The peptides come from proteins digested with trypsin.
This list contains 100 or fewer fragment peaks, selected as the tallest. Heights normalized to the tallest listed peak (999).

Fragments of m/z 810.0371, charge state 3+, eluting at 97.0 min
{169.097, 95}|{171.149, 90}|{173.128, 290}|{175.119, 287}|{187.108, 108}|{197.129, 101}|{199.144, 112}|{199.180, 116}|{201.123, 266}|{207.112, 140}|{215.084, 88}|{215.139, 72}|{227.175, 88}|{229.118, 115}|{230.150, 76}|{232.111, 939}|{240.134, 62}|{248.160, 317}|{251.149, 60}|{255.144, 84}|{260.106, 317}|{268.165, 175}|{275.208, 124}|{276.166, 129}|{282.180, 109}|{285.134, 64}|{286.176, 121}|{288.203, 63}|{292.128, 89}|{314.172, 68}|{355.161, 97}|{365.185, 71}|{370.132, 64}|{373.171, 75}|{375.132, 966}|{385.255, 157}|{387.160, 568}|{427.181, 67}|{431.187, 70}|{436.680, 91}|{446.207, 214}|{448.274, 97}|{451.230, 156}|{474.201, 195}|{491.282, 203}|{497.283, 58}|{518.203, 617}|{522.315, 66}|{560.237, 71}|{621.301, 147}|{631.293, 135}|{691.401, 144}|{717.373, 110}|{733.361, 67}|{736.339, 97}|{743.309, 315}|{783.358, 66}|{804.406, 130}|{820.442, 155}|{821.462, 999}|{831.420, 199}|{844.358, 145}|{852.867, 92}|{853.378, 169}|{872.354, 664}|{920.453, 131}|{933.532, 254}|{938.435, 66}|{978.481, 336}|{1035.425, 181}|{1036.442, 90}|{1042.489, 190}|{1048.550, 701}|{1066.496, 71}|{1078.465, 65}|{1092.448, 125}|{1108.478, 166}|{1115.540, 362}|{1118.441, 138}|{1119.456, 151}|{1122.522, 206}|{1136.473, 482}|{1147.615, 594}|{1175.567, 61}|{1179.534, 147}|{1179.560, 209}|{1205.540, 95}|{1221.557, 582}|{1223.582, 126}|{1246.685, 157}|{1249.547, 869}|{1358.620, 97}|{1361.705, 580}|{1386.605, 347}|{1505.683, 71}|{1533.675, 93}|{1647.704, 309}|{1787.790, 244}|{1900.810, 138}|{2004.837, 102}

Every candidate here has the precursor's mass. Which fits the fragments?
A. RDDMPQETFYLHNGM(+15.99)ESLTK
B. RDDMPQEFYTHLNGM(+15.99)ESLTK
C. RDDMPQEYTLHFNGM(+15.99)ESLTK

Select C (RDDMPQEYTLHFNGM(+15.99)ESLTK). Counting the matched b and y ions gives 10 for A, 10 for B and 16 for C.

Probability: 99%
Matched peaks:
y(2)-H2O	230.15
y(2)	248.16
internal-PQE	355.16
b(3)-NH3	370.13
b(3)	387.16
b(7)²⁺	436.68
y(4)	448.27
b(4)	518.20
y(7)-CH4SO	717.37
b(6)	743.31
y(8)-CH4SO	831.42
b(14)-NH3²⁺	844.36
b(14)²⁺	852.87
b(7)	872.35
y(9)-CH4SO	978.48
b(8)	1035.43
y(9)	1042.49
y(10)-CH4SO	1115.54
b(9)-H2O	1118.44
b(9)	1136.47
y(10)	1179.53
a(10)	1221.56
b(10)	1249.55
a(11)	1358.62
b(11)	1386.61
a(12)	1505.68
b(12)	1533.68
b(13)	1647.70